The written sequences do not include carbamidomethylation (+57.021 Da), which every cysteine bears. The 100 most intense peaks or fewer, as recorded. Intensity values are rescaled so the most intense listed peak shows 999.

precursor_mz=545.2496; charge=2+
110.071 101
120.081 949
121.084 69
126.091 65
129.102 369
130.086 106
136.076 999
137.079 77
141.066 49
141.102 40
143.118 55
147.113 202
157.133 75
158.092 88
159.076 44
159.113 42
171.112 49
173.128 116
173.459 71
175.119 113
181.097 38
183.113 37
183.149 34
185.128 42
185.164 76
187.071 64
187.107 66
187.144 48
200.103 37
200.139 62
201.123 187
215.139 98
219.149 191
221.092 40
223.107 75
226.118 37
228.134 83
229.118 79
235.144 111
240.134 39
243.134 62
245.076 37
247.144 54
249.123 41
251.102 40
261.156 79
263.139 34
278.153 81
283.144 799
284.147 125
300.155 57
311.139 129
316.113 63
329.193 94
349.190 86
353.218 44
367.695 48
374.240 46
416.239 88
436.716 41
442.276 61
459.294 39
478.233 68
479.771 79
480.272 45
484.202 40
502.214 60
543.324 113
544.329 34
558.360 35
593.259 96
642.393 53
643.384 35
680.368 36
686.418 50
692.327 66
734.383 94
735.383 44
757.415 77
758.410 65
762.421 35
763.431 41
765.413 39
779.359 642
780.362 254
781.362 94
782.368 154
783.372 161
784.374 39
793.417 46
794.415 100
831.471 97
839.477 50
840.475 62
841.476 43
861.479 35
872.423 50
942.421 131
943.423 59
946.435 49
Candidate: FYSVDEAMK (confidence 99%)
PTMs: none | Elemental formula: C49H72N10O16S | Calculated mass: 1088.4848 Da | Precursor error: -0.2 ppm | Explained intensity: 54% | Backbone bonds with an ion: 8 of 8 | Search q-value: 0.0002 | Neutral mass: 1088.485 Da
Annotated peaks: 147.113 = y1+ | 278.153 = y2+ | 349.190 = y3+ | 478.233 = y4+ | 593.259 = y5+ | 692.327 = y6+ | 779.359 = y7+ | 942.421 = y8+ | 311.139 = b2+ | 129.102 = y1-H2O+ | 130.086 = y1-NH3+ | 283.144 = a2+ | 159.113 = internal-SV-CO | 187.107 = internal-SV | 223.107 = internal-YS-CO | 245.076 = internal-DE | 251.102 = internal-YS | 316.113 = internal-DEA | 120.081 = imm(F) | 136.076 = imm(Y) | 121.084 = imm(F) M+1 | 137.079 = imm(Y) M+1 | 284.147 = a2+ M+1 | 780.362 = y7+ M+1 | 781.362 = y7+ M+2 | 943.423 = y8+ M+1

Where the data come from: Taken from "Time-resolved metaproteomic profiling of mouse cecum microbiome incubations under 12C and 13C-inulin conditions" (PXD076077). Proteolytic enzyme: trypsin. Fragmentation: HCD; instrument: Orbitrap Fusion.